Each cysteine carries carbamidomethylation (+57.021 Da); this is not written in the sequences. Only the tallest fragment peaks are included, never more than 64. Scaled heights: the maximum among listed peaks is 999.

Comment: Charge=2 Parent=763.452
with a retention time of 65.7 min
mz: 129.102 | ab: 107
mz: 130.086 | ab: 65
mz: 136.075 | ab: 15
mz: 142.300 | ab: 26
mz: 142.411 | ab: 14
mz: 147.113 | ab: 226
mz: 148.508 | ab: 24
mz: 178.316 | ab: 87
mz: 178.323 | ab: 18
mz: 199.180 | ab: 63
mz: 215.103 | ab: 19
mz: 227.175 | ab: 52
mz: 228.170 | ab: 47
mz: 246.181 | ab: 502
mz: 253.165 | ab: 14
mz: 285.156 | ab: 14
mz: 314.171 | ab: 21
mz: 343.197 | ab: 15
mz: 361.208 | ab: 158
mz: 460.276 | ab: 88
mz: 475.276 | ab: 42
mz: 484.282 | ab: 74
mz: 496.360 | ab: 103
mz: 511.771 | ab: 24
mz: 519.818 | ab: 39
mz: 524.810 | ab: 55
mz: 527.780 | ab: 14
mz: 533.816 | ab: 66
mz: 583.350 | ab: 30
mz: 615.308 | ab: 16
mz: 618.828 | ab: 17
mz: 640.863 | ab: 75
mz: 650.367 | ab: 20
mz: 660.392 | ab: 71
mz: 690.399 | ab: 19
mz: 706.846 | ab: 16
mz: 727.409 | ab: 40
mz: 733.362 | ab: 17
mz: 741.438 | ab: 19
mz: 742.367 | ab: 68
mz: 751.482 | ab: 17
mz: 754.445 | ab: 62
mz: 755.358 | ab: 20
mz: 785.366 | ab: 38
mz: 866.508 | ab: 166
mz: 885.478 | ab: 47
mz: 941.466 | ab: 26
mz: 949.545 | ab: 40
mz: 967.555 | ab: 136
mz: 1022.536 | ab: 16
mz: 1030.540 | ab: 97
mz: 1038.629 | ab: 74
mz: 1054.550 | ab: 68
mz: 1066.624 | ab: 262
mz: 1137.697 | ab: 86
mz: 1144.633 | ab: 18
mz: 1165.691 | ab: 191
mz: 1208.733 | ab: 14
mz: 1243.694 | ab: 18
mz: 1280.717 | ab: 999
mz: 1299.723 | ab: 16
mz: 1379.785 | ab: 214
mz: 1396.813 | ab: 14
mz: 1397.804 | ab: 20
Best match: LILRPGTDTVVDVK
How sure: high, 99%
Formula: C68H120N18O21
Calculated mass: 1524.8875 Da
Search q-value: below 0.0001
Residues whose order the peaks leave open: L3-R4, P5-T7
Peak annotations:
mz: 129.102 | ab: 107 | ann: y1-H2O+
mz: 130.086 | ab: 65 | ann: y1-NH3+
mz: 136.075 | ab: 15 | ann: ?
mz: 142.300 | ab: 26 | ann: ?
mz: 142.411 | ab: 14 | ann: ?
mz: 147.113 | ab: 226 | ann: y1+
mz: 148.508 | ab: 24 | ann: ?
mz: 178.316 | ab: 87 | ann: ?
mz: 178.323 | ab: 18 | ann: ?
mz: 199.180 | ab: 63 | ann: a2+
mz: 215.103 | ab: 19 | ann: internal VD
mz: 227.175 | ab: 52 | ann: b2+
mz: 228.170 | ab: 47 | ann: y2-H2O+
mz: 246.181 | ab: 502 | ann: y2+
mz: 253.165 | ab: 14 | ann: ?
mz: 285.156 | ab: 14 | ann: ?
mz: 314.171 | ab: 21 | ann: internal VVD
mz: 343.197 | ab: 15 | ann: y3-H2O+
mz: 361.208 | ab: 158 | ann: y3+
mz: 460.276 | ab: 88 | ann: y4+
mz: 475.276 | ab: 42 | ann: b9-H2O++
mz: 484.282 | ab: 74 | ann: b9++
mz: 496.360 | ab: 103 | ann: b4+
mz: 511.771 | ab: 24 | ann: ?
mz: 519.818 | ab: 39 | ann: ?
mz: 524.810 | ab: 55 | ann: b10-H2O++
mz: 527.780 | ab: 14 | ann: ?
mz: 533.816 | ab: 66 | ann: b10++
mz: 583.350 | ab: 30 | ann: b11++
mz: 615.308 | ab: 16 | ann: ?
mz: 618.828 | ab: 17 | ann: ?
mz: 640.863 | ab: 75 | ann: b12++
mz: 650.367 | ab: 20 | ann: y12++
mz: 660.392 | ab: 71 | ann: y6+
mz: 690.399 | ab: 19 | ann: b13++
mz: 706.846 | ab: 16 | ann: ?
mz: 727.409 | ab: 40 | ann: ?
mz: 733.362 | ab: 17 | ann: ?
mz: 741.438 | ab: 19 | ann: ?
mz: 742.367 | ab: 68 | ann: ?
mz: 751.482 | ab: 17 | ann: b7+
mz: 754.445 | ab: 62 | ann: prec-H2O++
mz: 755.358 | ab: 20 | ann: ?
mz: 785.366 | ab: 38 | ann: ?
mz: 866.508 | ab: 166 | ann: b8+
mz: 885.478 | ab: 47 | ann: ?
mz: 941.466 | ab: 26 | ann: ?
mz: 949.545 | ab: 40 | ann: b9-H2O+
mz: 967.555 | ab: 136 | ann: b9+
mz: 1022.536 | ab: 16 | ann: ?
mz: 1030.540 | ab: 97 | ann: y10+
mz: 1038.629 | ab: 74 | ann: a10+
mz: 1054.550 | ab: 68 | ann: ?
mz: 1066.624 | ab: 262 | ann: b10+
mz: 1137.697 | ab: 86 | ann: a11+
mz: 1144.633 | ab: 18 | ann: ?
mz: 1165.691 | ab: 191 | ann: b11+
mz: 1208.733 | ab: 14 | ann: ?
mz: 1243.694 | ab: 18 | ann: ?
mz: 1280.717 | ab: 999 | ann: b12+
mz: 1299.723 | ab: 16 | ann: y12+
mz: 1379.785 | ab: 214 | ann: b13+
mz: 1396.813 | ab: 14 | ann: ?
mz: 1397.804 | ab: 20 | ann: ?

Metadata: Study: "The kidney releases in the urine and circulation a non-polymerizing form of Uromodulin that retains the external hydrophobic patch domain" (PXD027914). Proteolysis was carried out with trypsin. Fragment ions were generated by HCD.